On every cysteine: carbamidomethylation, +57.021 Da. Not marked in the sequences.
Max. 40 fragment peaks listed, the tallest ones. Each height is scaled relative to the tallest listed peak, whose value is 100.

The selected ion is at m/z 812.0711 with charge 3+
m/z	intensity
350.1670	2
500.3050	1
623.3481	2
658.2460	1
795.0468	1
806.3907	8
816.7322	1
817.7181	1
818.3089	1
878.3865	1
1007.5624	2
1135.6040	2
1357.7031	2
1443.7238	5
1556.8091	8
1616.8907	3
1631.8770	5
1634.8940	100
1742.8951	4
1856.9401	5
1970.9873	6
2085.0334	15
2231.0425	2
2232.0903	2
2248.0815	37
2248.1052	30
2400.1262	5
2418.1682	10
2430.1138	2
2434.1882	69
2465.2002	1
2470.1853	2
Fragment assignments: -
Best hit: unassigned
Observed mass: 2433.191 Da

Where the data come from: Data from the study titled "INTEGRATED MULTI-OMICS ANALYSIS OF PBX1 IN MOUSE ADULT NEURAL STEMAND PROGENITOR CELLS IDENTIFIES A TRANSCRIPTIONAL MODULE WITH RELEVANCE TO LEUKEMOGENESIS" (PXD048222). Sample: Mus musculus. Protease for the digest: trypsin. The instrument was timsTOF Pro 2. These are deconvoluted peaks, so an ion of higher charge, the precursor included, can appear at its 1+ m/z.